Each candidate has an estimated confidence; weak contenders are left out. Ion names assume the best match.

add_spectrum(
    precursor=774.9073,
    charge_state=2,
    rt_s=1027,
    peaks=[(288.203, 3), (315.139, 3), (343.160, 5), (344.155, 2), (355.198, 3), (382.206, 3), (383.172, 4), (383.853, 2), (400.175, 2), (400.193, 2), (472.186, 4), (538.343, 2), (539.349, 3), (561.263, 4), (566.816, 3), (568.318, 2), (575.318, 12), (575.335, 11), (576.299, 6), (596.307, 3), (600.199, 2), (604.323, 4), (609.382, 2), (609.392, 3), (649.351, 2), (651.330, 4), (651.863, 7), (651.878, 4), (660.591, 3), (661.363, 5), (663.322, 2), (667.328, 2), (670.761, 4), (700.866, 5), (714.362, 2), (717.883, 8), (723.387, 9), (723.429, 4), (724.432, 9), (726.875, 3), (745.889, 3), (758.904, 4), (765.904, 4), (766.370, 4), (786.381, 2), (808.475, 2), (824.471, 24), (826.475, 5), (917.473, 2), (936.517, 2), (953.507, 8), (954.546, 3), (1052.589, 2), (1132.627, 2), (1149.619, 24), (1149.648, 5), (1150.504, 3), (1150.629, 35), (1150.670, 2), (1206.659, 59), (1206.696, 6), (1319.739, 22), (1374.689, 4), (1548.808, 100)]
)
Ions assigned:
y2+ +LR 288.203
y4+ +HL 538.343
y5+ +A 609.382
y6+ +N 723.429
y7+ +T 824.471
y8+ +E 953.507
y9+ +V 1052.589
y10+ +P 1149.648
y10++ 575.318
y11+ +G 1206.659
y12+ +L 1319.739
y13++ +D 717.883
b3+ +NDL 343.160
b4+ +G 400.175
b6+ +PV 596.307
b13+ 1374.689
y10-NH3+ 1132.627
y10-NH3++ 566.816
y12-NH3++ 651.863
precursor-H2O++ 765.904
precursor+ 1548.808
Best hit: NDLGPVETNAHLLR
Chance of being right: 0.99
Mods: none
Chemical formula: C66H109N21O22
Theoretical neutral mass: 1547.8056 Da
Precursor error: -3.6 ppm
Matched intensity: 57%
Bonds covered: 12 of 13
Observed mass: 1547.800 Da
Cleavage: one end was not made by the enzyme
Residues whose order the peaks leave open: H11-L12

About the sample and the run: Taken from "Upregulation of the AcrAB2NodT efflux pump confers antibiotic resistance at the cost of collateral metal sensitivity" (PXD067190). The biological material was derived from Caulobacter vibrioides. Exponential cultures treated 1 h with 190 µM CuSO4, fixed in paraformaldehyde, lysed by cell disruption with SDS; FASP digestion; nanoElute C18 nano-LC on timsTOF Pro with PASEF acquisition. Conditions of this sample: material: whole cells (total protein fraction). The protein sample was treated with trypsin for digestion. Mass spectrometer used: timsTOF Pro.